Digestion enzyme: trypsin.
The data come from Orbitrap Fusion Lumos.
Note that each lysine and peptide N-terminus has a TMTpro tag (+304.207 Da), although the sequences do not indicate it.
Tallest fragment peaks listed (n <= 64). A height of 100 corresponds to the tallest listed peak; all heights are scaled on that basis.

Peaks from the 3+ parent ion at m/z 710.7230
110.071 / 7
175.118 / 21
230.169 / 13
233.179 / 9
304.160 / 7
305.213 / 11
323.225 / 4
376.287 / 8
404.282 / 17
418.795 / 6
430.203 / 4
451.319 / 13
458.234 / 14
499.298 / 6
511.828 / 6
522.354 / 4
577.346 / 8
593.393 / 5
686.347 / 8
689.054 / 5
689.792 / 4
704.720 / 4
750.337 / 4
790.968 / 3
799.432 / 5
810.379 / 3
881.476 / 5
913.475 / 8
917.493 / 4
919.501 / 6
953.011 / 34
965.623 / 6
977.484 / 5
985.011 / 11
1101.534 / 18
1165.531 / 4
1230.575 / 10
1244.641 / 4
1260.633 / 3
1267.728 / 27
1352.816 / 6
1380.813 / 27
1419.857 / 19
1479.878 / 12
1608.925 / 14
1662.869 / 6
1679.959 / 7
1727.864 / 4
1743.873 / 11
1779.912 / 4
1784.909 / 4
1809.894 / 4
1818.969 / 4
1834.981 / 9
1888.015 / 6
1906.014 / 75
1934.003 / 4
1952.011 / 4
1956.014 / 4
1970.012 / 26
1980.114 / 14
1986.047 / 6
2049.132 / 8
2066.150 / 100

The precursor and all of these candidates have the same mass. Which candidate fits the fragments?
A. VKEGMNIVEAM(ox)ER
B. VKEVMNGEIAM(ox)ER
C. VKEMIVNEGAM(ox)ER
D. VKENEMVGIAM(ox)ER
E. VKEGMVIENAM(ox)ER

A, that is, VKEGMNIVEAM(ox)ER.

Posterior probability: 0.99
Explained peaks: 175.118 (y_1) | 304.160 (y_2) | 305.213 (cleaved tag) | 376.287 (a_1) | 404.282 (b_1) | 418.795 (b_2++) | 458.234 (y_4-CH4SO) | 511.828 (b_4++) | 577.346 (b_5++) | 686.347 (y_6-CH4SO) | 704.720 (prec-H2O+++) | 750.337 (y_6) | 799.432 (y_7-CH4SO) | 913.475 (y_8-CH4SO) | 965.623 (b_3) | 1101.534 (y_10-CH4SO) | 1165.531 (y_10) | 1230.575 (y_11-CH4SO) | 1267.728 (b_6) | 1352.816 (a_7) | 1380.813 (b_7) | 1479.878 (b_8) | 1608.925 (b_9) | 1662.869 (y_12-CH4SO) | 1679.959 (b_10)